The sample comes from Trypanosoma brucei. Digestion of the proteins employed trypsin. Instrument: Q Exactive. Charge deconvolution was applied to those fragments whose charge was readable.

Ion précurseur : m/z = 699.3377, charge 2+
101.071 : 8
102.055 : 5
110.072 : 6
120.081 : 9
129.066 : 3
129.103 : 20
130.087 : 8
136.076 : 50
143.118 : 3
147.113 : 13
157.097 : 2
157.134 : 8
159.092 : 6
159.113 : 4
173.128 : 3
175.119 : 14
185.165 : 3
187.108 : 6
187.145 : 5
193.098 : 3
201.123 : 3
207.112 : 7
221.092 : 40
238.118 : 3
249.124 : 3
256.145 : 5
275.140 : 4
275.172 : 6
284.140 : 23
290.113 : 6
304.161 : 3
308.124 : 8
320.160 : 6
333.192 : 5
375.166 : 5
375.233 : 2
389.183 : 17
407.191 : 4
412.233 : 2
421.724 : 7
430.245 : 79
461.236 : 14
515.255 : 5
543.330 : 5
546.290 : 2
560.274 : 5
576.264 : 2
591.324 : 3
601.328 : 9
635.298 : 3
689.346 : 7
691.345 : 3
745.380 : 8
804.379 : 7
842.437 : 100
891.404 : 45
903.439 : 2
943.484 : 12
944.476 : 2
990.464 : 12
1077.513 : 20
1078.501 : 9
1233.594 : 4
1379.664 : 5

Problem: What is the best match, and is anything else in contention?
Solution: YGSFTPGSPESLR (98%)

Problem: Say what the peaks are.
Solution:
imm. E: 102.06
imm. F: 120.08
imm. Y: 136.08
y1: 175.12
a2: 193.10
b2: 221.09
b3-18: 290.11
b3: 308.12
y3: 375.23
y8^2: 421.72
y5: 601.33
y7: 745.38
y8: 842.44
y9: 943.48
Probable co-eluting peptide: YGVSVSDLDGEQK (2+, m/z 698.83): y1 147.11, y2 275.17, b3 320.16, b4 407.19, y4 461.24, y5 576.26, y6 689.35, y8 891.40, y10 1077.51, y12 1233.59